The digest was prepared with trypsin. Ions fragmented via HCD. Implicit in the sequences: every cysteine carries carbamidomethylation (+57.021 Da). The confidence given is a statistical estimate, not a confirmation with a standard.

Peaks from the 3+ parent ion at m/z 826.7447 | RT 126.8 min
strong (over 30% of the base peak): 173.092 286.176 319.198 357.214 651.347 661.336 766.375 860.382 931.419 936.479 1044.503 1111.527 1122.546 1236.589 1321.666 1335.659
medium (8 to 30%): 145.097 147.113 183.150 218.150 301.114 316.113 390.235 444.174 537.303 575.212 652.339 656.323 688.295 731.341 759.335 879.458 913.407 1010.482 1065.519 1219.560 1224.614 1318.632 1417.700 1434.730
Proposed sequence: TALAMGADEAIVVNGEGLDNFATAK
Probability correct: 99%
Modifications: none; Error: +0.6 ppm; Bonds covered: 20 of 24; Protein match: Electron transfer flavoprotein subunit beta (B9G79_00050, A0A1Z3N3K9); Protein positions: 75-99; Organism: Bdellovibrio bacteriovorus; Neutral mass: 2477.212 Da
Fragment assignments: 145.097 a2, 147.113 y1, 173.092 b2, 218.150 y2, 286.176 b3, 301.114 internal-NGE, 316.113 internal-ADE, 319.198 y3, 357.214 b4, 390.235 y4, 537.303 y5, 651.347 y6, 731.341 b8, 766.375 y7, 860.382 b9, 879.458 y8, 913.407 b10-H2O, 931.419 b10, 936.479 y9, 1044.503 b11, 1065.519 y10, 1122.546 y11, 1219.560 y12-NH3, 1236.589 y12, 1318.632 y13-NH3, 1335.659 y13, 1417.700 y14-NH3, 1434.730 y14